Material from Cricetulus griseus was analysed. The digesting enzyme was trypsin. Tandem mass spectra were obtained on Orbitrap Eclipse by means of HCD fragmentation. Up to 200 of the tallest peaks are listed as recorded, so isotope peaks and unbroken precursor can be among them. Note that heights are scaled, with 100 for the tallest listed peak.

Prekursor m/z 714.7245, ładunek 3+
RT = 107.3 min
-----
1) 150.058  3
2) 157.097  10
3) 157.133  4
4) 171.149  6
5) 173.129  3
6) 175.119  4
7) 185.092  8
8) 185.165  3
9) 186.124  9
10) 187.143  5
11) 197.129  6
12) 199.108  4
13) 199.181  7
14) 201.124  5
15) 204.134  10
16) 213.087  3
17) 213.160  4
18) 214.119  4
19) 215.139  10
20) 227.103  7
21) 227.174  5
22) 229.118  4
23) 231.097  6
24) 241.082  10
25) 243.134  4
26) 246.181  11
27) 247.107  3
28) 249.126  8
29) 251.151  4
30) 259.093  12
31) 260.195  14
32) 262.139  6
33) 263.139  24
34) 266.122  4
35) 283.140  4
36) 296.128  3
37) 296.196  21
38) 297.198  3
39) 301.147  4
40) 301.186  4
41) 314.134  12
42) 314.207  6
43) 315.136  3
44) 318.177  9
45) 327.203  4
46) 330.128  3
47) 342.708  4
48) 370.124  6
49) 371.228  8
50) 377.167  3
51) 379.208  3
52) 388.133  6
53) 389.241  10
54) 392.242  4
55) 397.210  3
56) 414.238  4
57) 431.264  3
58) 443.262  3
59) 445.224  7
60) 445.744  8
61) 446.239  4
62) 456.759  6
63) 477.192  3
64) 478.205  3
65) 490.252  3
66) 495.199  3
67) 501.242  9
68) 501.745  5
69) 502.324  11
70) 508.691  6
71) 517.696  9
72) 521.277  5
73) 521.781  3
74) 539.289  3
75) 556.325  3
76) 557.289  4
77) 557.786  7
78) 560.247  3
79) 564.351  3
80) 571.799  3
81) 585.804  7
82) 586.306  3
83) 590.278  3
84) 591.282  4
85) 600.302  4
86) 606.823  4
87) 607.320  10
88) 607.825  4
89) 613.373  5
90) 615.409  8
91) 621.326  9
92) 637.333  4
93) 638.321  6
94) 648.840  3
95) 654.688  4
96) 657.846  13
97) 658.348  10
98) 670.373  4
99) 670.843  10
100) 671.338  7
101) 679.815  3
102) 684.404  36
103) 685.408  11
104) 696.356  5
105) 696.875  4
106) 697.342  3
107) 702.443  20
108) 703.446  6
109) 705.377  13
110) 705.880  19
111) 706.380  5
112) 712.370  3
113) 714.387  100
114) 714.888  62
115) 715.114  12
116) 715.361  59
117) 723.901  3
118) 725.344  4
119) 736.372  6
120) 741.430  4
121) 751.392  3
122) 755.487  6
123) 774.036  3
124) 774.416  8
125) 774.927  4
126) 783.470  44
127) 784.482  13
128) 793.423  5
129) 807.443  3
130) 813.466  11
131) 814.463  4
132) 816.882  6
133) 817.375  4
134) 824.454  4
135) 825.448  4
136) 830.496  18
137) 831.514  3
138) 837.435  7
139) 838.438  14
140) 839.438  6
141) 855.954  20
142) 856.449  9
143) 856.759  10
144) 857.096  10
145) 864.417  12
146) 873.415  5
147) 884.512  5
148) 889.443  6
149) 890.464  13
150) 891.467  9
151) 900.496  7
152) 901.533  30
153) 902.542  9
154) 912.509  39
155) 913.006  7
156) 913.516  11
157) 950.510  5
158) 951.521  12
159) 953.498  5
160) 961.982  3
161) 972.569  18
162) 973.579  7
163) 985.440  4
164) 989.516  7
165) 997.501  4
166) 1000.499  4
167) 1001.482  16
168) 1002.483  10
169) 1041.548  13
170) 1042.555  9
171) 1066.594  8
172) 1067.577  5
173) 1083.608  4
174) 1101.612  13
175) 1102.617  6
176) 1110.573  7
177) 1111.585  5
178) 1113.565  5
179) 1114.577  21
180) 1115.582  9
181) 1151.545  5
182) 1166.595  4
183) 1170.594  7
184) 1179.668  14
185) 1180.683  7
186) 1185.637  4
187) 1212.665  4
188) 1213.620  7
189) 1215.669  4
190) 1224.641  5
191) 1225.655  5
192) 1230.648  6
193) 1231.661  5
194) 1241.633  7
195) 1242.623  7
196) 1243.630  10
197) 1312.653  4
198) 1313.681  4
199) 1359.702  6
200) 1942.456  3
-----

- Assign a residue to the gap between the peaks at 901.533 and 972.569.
  The step is 71.036; alanine (A) has residue mass 71.037 and matches it.

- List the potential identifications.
  * LRETLAVEEEAAQSLLELK 99%

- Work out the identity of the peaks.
  * 260.20 = y_2
* 296.20 = int(SLL-H2O)
* 297.20 = int(SLL-H2O) iso1
* 314.21 = int(SLL)
* 330.13 = int(EEA)
* 342.71 = b_6 2+
* 370.12 = int(EEE-H2O)
* 371.23 = y_3-H2O
* 388.13 = int(EEE)
* 389.24 = y_3
* 392.24 = b_7 2+
* 456.76 = b_8 2+
* 502.32 = y_4
* 521.28 = b_9 2+
* 521.78 = b_9 2+ iso1
* 585.80 = b_10 2+
* 586.31 = b_10 2+ iso1
* 606.82 = y_11-H2O 2+
* 607.32 = y_11-NH3 2+
* 607.83 = y_11-NH3 2+ iso1
* 613.37 = b_5
* 615.41 = y_5
* 621.33 = b_11 2+
* 684.40 = b_6
* 685.41 = b_6 iso1
* 702.44 = y_6
* 703.45 = y_6 iso1
* 783.47 = b_7
* 813.47 = y_7-NH3
* 814.46 = y_7-NH3 iso1
* 830.50 = y_7
* 884.51 = y_8-NH3
* 901.53 = y_8
* 902.54 = y_8 iso1
* 912.51 = b_8
* 913.52 = b_8 iso1
* 972.57 = y_9
* 973.58 = y_9 iso1
* 989.52 = b_18-H2O 2+
* 1041.55 = b_9
* 1042.56 = b_9 iso1
* 1083.61 = y_10-H2O
* 1101.61 = y_10
* 1102.62 = y_10 iso1
* 1170.59 = b_10
* 1212.67 = y_11-H2O
* 1213.62 = y_11-NH3
* 1230.65 = y_11
* 1231.66 = y_11 iso1
* 1241.63 = b_11
* 1312.65 = b_12
* 1359.70 = y_12

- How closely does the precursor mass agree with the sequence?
  Compared with the calculated m/z (714.7266), the error amounts to -2.9 ppm.

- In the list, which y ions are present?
  y2, y3, y4, y5, y6, y7, y8, y9, y10, y11 and y12.

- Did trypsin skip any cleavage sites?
  1, namely after R2.